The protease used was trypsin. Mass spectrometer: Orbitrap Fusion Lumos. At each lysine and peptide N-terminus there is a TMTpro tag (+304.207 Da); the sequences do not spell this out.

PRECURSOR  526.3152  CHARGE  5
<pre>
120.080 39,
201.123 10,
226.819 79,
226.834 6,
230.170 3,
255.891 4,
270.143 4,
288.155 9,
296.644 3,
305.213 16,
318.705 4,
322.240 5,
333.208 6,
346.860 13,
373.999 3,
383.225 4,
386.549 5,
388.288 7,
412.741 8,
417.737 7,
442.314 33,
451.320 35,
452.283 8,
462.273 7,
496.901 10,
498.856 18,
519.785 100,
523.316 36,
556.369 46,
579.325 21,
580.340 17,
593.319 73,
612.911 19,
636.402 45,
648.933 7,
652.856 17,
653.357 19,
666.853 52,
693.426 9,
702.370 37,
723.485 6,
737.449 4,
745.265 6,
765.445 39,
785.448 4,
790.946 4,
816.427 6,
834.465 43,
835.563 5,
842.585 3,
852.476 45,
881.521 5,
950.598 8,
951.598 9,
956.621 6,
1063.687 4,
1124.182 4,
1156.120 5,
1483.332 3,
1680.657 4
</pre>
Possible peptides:
1. RPQ[+0.9840]HVDFFALDLKK (probable)
PTMs: deamidation on Q3 | Calculated monoisotopic mass: 2626.5417 Da | Matched intensity: 48% | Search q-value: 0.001 | Source protein: Large ribosomal subunit protein bL25 (rplY, Q6MJR4) | Neutral mass: 2626.540 Da | Order taken from the database: R1-H4
Labelled peaks:
519.785	b6^2
593.319	b7^2
666.853	b8^2
556.369	y4^2
120.080	F immonium
702.370	b9^2
451.320	y1
442.314	y2^2
612.911	y5^2
498.856	y3^2
305.213	cleaved tag
346.860	b6^3
412.741	b4^2
462.273	b5^2
816.427	b11^2